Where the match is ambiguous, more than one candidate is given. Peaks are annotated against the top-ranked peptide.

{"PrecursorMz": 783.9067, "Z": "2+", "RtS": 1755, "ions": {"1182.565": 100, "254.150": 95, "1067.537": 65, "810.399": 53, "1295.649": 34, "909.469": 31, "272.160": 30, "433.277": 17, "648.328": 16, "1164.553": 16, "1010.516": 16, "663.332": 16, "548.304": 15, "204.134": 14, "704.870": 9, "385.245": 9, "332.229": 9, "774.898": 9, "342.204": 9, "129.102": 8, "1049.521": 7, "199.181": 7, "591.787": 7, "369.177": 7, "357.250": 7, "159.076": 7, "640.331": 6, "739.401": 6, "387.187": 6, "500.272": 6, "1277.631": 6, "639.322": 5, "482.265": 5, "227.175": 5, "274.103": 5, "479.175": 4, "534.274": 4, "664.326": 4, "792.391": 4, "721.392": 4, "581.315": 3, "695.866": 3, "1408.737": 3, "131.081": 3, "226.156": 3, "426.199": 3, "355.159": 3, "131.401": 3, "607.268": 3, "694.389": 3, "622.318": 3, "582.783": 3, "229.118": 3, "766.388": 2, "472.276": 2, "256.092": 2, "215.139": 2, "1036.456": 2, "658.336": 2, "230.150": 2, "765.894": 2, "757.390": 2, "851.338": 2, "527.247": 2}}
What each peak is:
ion	m/z
y_2	204.134
y_3	332.229
y_4	433.277
y_5	548.304
y_6	663.332
y_7	810.399
y_8	909.469
y_9	1010.516
y_10	1067.537
y_10²⁺	534.274
y_11	1182.565
y_11²⁺	591.787
y_12	1295.649
y_12²⁺	648.328
y_13	1408.737
y_13²⁺	704.870
b_2	159.076
b_3	272.160
b_4	385.245
b_5	500.272
b_7	658.336
y_1-H2O	129.102
y_7-H2O	792.391
y_10-H2O	1049.521
y_11-H2O	1164.553
y_11-H2O²⁺	582.783
y_12-H2O	1277.631
y_12-H2O²⁺	639.322
y_13-H2O²⁺	695.866
b_3-H2O	254.150
b_5-H2O	482.265
b_7-H2O	640.331
b_8-H2O	739.401
a_2	131.081
a_4	357.250
a_5	472.276
precursor-H2O²⁺	774.898
internal-LL-CO	199.181
internal-TL	215.139
internal-LL	227.175
internal-LD	229.118
internal-TK	230.150
internal-DGT-H2O	256.092
internal-DGT	274.103
internal-LLD	342.204
internal-LDGT	387.187
internal-FDDT	479.175
Match: GTLLDGTVFDDTKGK
Probability correct: 0.99
PTMs: none
Chemical formula: C68H111N17O25
Intensity explained: 93%
Cleavages seen: 12 of 14
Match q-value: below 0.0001
Protein: Peptidyl-prolyl cis-trans isomerase (Amuc_1282, B2URM2)
Residues: 174-188
Precursor neutral mass: 1565.799 Da
Order taken from the database: G1-T2, G14-K15

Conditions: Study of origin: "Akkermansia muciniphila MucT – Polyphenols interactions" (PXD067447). The sample was sourced from Akkermansia muciniphila ATCC BAA-835. The sample: strain: MucT (ATCC BAA-835); material: cells; medium: basal medium; treatment: vehicle control; time: 21 h. The digesting enzyme was trypsin. The mass spectrometer used was Orbitrap Exploris 480, with HCD as the fragmentation method.